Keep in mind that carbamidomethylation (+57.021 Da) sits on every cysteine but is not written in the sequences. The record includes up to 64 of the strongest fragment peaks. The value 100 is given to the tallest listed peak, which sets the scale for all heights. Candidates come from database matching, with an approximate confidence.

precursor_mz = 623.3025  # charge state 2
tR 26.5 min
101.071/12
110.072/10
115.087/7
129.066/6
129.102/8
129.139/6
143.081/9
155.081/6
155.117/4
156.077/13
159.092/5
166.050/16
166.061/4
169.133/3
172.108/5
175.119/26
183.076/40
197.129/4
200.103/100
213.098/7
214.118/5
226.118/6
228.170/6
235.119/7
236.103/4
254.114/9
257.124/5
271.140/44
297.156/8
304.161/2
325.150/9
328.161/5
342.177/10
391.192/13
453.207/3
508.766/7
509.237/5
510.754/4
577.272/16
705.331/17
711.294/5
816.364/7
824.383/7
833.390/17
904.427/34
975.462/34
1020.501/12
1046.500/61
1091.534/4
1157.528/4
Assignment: AQAAAQQWSER
P(correct): 99%
PTMs: none
Error: +0.5 ppm
Bonds covered: 9 of 10
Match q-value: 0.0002
Precursor neutral mass: 1244.590 Da
Peak labels: 200.103 b2; 1046.500 y9; 271.140 b3; 183.076 b2-NH3; 975.462 y8; 904.427 y7; 175.119 y1; 833.390 y6; 705.331 y5; 577.272 y4; 391.192 y3; 101.071 immonium Q; 342.177 b4; 143.081 internal AA; 254.114 b3-NH3; 325.150 b4-NH3; 816.364 y6-NH3; 115.087 internal AA-CO; 172.108 a2; 257.124 internal QQ; 159.092 immonium W; 214.118 internal AAA; 328.161 internal AQQ; 1157.528 y10-NH3; 304.161 y2

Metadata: In terms of species, the sample is from Synechococcus elongatus PCC 7942 = FACHB-805. Recorded for this sample: strain: PCC 7942; material: isolated thylakoid membranes; genotype: wild type; medium: BG11; treatment: growth light (40 µmol photons m-2 s-1); time: 14 days. Enzyme used for proteolysis: trypsin. Which instrument? Q Exactive.